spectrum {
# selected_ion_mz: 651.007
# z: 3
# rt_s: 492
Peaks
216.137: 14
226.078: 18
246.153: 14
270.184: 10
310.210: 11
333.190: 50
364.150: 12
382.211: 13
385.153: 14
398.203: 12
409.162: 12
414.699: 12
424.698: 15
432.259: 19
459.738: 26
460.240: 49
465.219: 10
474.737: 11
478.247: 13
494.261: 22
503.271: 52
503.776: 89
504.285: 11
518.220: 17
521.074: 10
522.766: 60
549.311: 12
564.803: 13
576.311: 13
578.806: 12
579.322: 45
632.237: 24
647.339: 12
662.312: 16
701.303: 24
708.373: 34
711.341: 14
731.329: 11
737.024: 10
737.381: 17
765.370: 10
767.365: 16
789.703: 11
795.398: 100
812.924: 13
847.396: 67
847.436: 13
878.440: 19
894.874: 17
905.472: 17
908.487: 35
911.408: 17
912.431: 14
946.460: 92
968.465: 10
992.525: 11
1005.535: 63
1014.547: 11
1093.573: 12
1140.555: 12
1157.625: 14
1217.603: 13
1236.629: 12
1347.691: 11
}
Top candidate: SKPQYENVPLSEFVSAR, 99%
PTMs: none
Intensity explained: 46%
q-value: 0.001
Source protein: Rhamnogalacturonase A/B/Epimerase-like pectate lyase domain-containing protein (CHGG_09462, Q2GRE2)
Residues whose order the peaks leave open: S1-K2, P3-Y5, E6-N7, A16-R17
Peak assignments:
- y2, 246.153
- y3, 333.190
- y4, 432.259
- y5, 579.322
- y6, 708.373
- y7, 795.398
- y7^2, 398.203
- y8, 908.487
- y9, 1005.535
- y9^2, 503.271
- y12, 1347.691
- b2, 216.137
- b7, 847.396
- b8, 946.460
- b10^2, 578.806
- y9-H2O^2, 494.261
- b8-NH3^2, 465.219
- VPL internal, 310.210
- SEF internal, 364.150

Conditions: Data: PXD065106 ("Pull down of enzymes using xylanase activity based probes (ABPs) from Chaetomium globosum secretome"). Sample organism: Chaetomium globosum. Recorded for this sample: material: secretome; medium: Mandels medium with 10 g/L arabinoxylan; extract: streptavidin bead pull-down, tryptic digest. Digestion enzyme: trypsin. The data come from timsTOF HT.